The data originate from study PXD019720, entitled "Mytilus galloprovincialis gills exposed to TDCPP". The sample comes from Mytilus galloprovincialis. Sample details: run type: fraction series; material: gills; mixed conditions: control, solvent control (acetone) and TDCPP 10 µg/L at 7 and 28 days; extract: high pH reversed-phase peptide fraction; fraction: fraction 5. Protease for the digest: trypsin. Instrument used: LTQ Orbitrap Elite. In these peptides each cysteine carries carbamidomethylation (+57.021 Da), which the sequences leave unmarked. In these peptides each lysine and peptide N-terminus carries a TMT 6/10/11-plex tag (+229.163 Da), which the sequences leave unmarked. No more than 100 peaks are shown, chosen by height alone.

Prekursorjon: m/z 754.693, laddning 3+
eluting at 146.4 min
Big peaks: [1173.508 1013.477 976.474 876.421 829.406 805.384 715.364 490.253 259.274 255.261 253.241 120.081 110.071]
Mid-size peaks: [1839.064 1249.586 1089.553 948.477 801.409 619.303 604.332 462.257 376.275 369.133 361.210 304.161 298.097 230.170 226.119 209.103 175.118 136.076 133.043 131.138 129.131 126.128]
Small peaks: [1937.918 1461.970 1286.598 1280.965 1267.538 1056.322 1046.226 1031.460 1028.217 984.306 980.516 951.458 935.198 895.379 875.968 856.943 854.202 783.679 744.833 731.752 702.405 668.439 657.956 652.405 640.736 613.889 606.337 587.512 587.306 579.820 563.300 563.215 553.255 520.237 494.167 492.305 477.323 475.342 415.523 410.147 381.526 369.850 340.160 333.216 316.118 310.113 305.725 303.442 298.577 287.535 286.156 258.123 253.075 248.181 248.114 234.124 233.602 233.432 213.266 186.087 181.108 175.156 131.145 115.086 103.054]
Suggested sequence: MEPQNFLCHAWVSEER
Confidence: confident, 99%
Not ruled out: nothing close
Modified residues: only the fixed ones
Calculated mass: 2261.0560 Da
Share of listed intensity explained: 70%
Backbone bonds with an ion: 14 of 15
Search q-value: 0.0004
Residues whose order the peaks leave open: S13-E14
Identified fragments:
imm H: 110.071
imm F: 120.081
reporter: 126.128
reporter: 129.131
reporter: 131.138
reporter: 131.145
imm C(cam): 133.043
y1: 175.118
int. HA-CO: 181.108
int. HA: 209.103
int. PQ: 226.119
cleaved tag: 230.170
int. AW: 258.123
int. WV: 286.156
int. CH: 298.097
y2: 304.161
a1: 333.216
int. PQN: 340.160
b1: 361.210
int. CHA: 369.133
a2: 462.257
b2: 490.253
y4: 520.237
b3: 587.306
y5: 619.303
b4: 715.364
a5: 801.409
y6: 805.384
b5: 829.406
y7: 876.421
a6: 948.477
b6: 976.474
y8: 1013.477
b7: 1089.553
y9: 1173.508
b8: 1249.586
y10: 1286.598